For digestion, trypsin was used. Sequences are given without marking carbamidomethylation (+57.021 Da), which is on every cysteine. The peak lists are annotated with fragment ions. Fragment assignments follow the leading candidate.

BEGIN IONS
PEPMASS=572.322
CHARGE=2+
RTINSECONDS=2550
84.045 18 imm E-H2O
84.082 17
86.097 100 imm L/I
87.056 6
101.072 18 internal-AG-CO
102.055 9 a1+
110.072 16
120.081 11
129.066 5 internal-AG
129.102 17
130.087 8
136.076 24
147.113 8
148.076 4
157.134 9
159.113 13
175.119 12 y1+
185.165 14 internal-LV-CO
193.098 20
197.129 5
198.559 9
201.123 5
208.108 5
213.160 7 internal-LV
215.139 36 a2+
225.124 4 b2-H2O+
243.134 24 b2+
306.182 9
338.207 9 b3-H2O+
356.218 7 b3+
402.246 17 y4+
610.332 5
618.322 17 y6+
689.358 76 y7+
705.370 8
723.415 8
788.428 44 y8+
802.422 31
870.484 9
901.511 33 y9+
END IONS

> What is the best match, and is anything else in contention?
EILVATDVAGR (confident)

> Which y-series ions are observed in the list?
y1, y4, y6, y7, y8 and y9.

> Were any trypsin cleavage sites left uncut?
None were missed.

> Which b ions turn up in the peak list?
b2 and b3.